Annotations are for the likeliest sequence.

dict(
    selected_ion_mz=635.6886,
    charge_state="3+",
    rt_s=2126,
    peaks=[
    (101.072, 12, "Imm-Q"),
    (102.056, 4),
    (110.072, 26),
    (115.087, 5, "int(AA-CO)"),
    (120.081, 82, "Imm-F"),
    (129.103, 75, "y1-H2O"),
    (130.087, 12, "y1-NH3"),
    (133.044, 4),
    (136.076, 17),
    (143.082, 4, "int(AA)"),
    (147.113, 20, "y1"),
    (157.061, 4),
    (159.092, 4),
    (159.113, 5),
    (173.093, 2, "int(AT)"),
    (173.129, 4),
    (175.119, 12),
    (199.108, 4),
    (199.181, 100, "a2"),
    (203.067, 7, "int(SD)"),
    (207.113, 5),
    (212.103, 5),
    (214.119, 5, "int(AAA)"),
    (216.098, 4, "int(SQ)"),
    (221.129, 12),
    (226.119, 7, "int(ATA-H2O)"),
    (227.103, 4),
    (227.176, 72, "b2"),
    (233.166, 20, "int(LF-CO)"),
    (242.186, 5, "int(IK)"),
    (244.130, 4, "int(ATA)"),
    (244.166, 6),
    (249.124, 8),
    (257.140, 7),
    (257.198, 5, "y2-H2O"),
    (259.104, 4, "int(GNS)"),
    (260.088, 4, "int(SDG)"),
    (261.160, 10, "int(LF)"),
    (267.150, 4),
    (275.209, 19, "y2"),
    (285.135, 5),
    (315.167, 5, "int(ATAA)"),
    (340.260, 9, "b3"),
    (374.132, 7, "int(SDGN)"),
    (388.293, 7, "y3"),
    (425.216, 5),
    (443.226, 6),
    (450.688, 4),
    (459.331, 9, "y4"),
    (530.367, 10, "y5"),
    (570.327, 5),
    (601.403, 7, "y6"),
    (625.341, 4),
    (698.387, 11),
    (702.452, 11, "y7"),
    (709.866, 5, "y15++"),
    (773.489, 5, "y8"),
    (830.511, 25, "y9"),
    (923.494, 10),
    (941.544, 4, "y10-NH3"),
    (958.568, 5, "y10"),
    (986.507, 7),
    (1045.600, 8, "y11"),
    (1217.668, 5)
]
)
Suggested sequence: LLLFSDGNSQGATAAAIKK 0.99
Mods: none
Calculated mass: 1904.0367 Da
Error: +3.8 ppm
Matched intensity: 75%
Order not fixed by the main ion series: S5-N8

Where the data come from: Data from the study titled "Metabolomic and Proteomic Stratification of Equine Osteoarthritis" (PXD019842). The sample comes from Equus caballus. Conditions of this sample: material: synovial fluid; extract: native (no depletion). Digestion enzyme: trypsin. For these measurements the instrument was Q Exactive.